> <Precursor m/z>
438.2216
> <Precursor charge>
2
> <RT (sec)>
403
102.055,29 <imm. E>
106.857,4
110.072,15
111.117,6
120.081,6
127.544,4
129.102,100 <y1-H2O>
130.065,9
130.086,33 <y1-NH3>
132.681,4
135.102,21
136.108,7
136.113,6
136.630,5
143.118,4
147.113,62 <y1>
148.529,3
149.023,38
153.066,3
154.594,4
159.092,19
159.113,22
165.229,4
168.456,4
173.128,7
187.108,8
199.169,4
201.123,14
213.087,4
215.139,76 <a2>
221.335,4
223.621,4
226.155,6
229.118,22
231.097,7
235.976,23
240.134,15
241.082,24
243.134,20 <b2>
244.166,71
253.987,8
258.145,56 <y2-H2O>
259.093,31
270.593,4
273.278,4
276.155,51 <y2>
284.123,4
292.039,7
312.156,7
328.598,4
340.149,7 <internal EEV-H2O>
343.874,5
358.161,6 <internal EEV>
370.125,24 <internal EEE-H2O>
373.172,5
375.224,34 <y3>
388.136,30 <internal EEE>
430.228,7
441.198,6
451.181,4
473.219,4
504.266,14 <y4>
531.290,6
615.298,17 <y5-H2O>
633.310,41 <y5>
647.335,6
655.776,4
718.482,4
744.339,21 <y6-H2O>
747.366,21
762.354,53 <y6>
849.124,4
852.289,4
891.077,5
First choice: IEEEVEK
P(correct): 0.70
Lower-ranked matches: LEEEVEK - 0.30
Precursor neutral mass: 874.429 Da

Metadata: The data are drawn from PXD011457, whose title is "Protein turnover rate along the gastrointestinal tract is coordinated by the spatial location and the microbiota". Species: Mus musculus. Protein cleavage by trypsin. How were the ions fragmented? By HCD.